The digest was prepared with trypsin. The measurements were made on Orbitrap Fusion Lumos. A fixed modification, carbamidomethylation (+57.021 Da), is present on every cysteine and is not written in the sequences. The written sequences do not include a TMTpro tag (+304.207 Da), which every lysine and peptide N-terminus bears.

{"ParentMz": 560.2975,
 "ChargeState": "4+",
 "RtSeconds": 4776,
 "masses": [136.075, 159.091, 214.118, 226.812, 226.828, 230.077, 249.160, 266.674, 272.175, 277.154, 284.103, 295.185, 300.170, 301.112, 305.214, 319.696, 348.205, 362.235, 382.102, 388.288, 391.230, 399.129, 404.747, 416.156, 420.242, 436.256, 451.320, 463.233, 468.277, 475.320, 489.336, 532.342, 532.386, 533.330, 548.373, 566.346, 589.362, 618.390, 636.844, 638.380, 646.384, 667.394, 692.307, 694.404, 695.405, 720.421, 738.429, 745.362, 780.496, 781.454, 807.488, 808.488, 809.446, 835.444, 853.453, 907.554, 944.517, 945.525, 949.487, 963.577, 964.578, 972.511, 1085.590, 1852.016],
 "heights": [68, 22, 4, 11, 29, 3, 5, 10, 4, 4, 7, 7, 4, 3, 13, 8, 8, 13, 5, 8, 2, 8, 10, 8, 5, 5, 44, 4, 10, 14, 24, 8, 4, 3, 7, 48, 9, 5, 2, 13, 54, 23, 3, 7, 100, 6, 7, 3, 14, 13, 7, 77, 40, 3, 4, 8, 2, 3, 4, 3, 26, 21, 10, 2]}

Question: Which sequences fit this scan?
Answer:
#1 GLGGGYYLWNDATDK, probability 99%

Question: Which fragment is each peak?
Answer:
451.320: y(1)
566.346: y(2)
667.394: y(3)
738.429: y(4)
853.453: y(5)
362.235: b(1)
475.320: b(2)
532.342: b(3)
589.362: b(4)
646.384: b(5)
809.446: b(6)
972.511: b(7)
1085.590: b(8)
720.421: y(4)-H2O
835.444: y(5)-H2O
949.487: y(6)-H2O
618.390: a(5)
781.454: a(6)
944.517: a(7)
230.077: int ND
249.160: int YL-CO
272.175: int LW-CO
277.154: int YL
300.170: int LW
301.112: int NDA
416.156: int WND
463.233: int YLW
136.075: Y immonium
159.091: W immonium
305.214: intact tag
945.525: a(7) isotope